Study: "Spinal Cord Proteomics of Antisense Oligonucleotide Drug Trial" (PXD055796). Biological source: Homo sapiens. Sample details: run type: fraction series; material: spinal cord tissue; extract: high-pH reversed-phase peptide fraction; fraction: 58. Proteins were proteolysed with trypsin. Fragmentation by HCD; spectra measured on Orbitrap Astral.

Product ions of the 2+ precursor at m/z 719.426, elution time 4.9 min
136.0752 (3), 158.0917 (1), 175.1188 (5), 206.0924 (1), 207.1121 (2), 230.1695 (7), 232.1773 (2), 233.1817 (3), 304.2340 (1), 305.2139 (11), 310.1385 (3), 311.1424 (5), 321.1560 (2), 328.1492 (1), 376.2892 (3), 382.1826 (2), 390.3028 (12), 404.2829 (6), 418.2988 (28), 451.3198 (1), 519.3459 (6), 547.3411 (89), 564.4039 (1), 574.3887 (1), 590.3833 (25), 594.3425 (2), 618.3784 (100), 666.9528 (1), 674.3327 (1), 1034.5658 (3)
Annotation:
| m/z | ion |
|---|---|
| 451.3198 | y(1) +K[TMTpro] |
| 564.4039 | y(2) +L |
| 1034.5658 | y(6) |
| 404.2829 | b(1) +[TMTpro]-V |
| 376.2892 | a(1) |
| 305.2139 | intact tag |
Matches:
1) [TMTpro]-VGHM[Oxidation]ELK[TMTpro] (very low)
2) [TMTpro]-VPEEDLK[TMTpro] (very low)